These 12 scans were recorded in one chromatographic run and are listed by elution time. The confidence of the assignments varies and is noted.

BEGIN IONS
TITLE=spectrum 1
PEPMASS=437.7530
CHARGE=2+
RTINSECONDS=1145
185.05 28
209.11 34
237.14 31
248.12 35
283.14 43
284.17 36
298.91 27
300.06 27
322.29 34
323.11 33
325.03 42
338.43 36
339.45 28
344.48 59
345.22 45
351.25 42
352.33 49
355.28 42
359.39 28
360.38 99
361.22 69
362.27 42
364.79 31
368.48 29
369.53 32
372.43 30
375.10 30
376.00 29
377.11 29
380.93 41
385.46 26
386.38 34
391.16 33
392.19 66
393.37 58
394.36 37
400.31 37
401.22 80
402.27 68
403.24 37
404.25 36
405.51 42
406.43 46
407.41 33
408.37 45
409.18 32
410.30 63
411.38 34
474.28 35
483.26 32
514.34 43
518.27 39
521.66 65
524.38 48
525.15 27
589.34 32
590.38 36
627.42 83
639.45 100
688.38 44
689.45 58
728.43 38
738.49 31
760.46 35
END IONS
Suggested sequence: REDILTK (prob. 90%)
Molecular formula: C37H67N11O13
Theoretical neutral mass: 873.4920 Da
Precursor mass error: -0.6 ppm
From protein: Leishmanolysin-like peptidase (TCDM_13526, V5AII7)
Location: 102-108
Taxon: Trypanosoma cruzi
Neutral mass: 873.491 Da
Labelled peaks: 248.12 [y2]; 401.22 [b3]; 474.28 [y4]; 514.34 [b4]; 589.34 [y5]; 627.42 [b5]; 728.43 [b6]

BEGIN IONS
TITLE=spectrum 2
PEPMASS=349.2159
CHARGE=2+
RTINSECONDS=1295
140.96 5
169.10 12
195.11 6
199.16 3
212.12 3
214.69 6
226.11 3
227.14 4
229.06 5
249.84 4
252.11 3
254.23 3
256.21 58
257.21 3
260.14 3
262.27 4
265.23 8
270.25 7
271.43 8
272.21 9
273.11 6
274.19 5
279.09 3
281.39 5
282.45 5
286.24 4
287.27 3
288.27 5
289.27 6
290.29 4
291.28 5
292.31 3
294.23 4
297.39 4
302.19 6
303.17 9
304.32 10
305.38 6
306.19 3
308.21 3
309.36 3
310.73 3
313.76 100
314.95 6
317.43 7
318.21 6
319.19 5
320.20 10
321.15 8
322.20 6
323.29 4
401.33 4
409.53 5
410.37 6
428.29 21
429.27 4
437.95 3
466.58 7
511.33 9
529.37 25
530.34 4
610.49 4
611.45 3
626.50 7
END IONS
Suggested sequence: APTPALK (prob. 55%)
Neutral mass: 696.417 Da
Labelled peaks: 169.10 [b2]; 256.21 [y5-18^2]; 260.14 [y2]; 265.23 [y5^2]; 270.25 [b3]; 313.76 [y6^2]; 428.29 [y4]; 429.27 [y4 isotope]; 511.33 [y5-18]; 529.37 [y5]; 530.34 [y5 isotope]; 626.50 [y6]

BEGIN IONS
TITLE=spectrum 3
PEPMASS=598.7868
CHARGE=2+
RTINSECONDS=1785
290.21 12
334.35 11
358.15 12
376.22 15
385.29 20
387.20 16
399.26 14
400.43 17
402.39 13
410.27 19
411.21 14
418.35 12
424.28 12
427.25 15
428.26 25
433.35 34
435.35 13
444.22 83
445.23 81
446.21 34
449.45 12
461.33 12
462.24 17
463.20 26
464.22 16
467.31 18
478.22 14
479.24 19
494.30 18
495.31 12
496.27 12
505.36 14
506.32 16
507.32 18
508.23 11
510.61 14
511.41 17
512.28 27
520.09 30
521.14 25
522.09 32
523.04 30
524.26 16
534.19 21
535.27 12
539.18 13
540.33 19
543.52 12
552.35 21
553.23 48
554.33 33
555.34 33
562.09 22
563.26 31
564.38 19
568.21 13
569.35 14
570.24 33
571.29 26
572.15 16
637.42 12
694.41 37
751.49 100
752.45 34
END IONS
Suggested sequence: none found
Neutral mass: 1195.559 Da

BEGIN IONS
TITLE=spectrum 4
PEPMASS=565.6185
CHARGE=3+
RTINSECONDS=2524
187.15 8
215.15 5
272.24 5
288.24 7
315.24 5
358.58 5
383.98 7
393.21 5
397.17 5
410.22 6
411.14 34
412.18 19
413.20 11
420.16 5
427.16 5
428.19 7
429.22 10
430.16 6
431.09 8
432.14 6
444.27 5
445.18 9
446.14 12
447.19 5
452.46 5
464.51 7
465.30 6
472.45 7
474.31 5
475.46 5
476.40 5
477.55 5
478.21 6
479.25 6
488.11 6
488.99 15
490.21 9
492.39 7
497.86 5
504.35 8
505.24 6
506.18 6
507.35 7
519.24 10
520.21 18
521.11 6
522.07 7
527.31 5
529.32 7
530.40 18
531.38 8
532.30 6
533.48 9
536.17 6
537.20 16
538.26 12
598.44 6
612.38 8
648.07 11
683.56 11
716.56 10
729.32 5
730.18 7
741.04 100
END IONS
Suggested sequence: DVDAAYMNKVELQAK (prob. 50%)
Neutral mass: 1693.834 Da
Labelled peaks: 187.15 [a2]; 215.15 [b2]; 612.38 [y10^2]; 648.07 [y11^2]; 683.56 [y12^2]; 741.04 [y13^2]

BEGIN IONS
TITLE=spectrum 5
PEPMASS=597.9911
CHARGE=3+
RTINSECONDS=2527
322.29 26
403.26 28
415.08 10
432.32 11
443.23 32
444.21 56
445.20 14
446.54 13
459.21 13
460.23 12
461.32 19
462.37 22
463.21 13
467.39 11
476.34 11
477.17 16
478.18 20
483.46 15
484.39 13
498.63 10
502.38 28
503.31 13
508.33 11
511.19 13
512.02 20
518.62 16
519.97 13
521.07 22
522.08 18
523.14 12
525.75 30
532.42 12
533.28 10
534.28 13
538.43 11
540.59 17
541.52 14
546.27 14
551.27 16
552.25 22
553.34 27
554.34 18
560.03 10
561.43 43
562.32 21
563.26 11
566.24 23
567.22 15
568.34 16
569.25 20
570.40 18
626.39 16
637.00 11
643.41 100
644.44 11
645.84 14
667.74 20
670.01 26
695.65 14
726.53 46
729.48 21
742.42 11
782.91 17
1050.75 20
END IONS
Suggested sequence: GGIILSGHTDVVPVDGQK (prob. 90%)
Molecular formula: C78H130N22O26
Theoretical neutral mass: 1790.9527 Da
Precursor mass error: -0.7 ppm
Neutral mass: 1790.951 Da
Labelled peaks: 476.34 [b10^2]; 525.75 [b11^2]; 546.27 [y5]; 626.39 [y12^2 or y6-17]; 643.41 [y6]; 644.44 [y6 isotope]; 670.01 [y13^2]; 726.53 [y14^2]; 742.42 [y7]; 782.91 [y15^2]

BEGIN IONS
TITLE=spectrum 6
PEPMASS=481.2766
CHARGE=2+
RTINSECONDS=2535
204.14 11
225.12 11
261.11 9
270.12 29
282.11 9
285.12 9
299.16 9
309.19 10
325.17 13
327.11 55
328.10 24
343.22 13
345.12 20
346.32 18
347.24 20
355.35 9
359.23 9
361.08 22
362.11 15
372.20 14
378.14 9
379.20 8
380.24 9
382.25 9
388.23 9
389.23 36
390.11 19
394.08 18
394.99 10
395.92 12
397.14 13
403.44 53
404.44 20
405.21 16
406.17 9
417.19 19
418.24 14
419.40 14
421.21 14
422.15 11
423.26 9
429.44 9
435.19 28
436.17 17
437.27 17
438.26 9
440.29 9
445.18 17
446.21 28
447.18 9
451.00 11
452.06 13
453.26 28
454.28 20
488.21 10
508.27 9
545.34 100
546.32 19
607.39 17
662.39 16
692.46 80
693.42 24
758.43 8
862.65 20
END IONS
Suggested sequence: unassigned
Neutral mass: 960.539 Da

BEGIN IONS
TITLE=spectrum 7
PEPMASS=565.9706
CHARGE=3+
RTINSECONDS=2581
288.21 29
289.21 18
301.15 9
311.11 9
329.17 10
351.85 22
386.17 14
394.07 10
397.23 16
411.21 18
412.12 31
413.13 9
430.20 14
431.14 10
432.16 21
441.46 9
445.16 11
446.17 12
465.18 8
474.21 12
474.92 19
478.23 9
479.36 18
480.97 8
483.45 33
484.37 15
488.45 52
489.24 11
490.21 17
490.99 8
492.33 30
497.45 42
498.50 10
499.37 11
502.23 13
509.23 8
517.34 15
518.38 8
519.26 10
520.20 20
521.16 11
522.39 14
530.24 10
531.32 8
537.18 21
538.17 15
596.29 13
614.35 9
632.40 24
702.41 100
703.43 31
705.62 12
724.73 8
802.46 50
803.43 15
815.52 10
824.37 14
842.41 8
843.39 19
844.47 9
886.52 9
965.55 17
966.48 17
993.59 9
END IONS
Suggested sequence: no confident match
Neutral mass: 1694.890 Da

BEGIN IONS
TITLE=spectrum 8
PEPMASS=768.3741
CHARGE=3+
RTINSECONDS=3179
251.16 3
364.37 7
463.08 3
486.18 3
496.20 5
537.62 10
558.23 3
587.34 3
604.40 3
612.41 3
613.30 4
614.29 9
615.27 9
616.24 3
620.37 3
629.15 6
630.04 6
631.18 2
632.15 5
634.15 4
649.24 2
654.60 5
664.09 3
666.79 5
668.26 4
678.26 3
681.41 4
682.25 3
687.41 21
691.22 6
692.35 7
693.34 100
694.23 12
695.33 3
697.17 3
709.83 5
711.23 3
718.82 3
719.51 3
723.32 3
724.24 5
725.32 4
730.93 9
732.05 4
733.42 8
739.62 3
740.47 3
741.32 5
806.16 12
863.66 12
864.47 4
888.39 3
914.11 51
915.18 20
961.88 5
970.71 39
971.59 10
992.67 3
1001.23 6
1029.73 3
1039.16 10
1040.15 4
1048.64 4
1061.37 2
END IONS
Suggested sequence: none found
Neutral mass: 2302.100 Da

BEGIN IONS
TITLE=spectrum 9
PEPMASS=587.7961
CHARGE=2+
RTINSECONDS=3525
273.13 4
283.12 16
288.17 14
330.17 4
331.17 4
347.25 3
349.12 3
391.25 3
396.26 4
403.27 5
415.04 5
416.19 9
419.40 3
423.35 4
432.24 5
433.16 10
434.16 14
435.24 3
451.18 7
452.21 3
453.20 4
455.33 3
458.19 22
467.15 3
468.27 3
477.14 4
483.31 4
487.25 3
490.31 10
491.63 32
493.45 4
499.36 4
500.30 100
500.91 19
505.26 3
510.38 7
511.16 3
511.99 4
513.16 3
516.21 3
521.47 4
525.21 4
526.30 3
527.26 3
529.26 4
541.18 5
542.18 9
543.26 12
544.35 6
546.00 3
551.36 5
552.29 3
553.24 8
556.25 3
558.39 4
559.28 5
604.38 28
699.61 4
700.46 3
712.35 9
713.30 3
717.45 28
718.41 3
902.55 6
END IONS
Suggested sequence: no confident match
Neutral mass: 1173.578 Da

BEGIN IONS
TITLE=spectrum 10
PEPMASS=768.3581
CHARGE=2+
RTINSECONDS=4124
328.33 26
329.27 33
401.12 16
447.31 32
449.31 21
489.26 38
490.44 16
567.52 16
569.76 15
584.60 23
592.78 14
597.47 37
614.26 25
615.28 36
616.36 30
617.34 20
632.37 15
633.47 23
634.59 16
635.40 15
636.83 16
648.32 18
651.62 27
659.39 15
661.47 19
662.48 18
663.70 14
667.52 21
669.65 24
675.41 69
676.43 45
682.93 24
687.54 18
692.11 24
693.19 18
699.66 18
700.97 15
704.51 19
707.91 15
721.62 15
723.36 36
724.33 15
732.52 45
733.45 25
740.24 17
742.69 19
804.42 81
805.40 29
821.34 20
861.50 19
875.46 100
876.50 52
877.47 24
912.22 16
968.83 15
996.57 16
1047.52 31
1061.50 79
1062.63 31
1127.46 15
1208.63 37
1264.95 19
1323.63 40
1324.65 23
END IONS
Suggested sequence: no peptide assigned
Neutral mass: 1534.702 Da

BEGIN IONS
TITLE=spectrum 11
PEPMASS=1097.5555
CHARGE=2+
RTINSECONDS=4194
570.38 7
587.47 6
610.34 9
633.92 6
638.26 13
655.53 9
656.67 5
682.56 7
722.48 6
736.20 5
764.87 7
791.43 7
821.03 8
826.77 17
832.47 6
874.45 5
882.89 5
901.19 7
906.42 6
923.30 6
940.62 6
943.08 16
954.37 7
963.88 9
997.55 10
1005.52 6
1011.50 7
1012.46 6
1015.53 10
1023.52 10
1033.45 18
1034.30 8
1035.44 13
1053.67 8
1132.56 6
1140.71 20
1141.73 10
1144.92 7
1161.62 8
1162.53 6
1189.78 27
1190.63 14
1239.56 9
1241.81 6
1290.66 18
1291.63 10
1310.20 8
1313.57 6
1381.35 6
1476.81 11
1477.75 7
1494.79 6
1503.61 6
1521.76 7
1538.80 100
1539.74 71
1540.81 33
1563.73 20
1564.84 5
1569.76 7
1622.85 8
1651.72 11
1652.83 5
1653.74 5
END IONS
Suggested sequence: unidentified
Neutral mass: 2193.096 Da

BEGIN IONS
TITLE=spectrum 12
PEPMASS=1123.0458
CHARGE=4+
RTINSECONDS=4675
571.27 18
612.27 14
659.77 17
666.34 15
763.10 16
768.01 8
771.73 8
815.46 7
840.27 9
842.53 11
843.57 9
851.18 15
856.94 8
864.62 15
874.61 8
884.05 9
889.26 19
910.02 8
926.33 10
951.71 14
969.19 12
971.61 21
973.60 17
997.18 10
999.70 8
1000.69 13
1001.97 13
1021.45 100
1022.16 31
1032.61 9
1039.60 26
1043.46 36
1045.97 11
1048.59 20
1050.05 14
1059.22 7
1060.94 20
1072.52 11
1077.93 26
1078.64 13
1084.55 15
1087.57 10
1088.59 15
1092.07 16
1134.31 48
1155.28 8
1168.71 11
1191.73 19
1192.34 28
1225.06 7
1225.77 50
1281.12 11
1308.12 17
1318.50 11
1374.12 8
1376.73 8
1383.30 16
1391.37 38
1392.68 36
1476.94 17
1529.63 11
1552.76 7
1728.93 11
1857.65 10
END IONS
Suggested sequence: no reliable match
Neutral mass: 4488.154 Da

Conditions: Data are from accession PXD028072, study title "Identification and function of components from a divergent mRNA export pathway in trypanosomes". Organism of origin: Trypanosoma cruzi Dm28c. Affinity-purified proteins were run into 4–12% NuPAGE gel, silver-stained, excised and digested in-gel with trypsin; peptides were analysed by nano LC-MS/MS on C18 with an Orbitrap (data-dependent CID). Sample conditions: strain: Dm28c; genotype: wild type. The digesting enzyme was trypsin. These spectra were measured on LTQ Orbitrap XL ETD. MS2 resolution: low (0.5 m/z tolerance).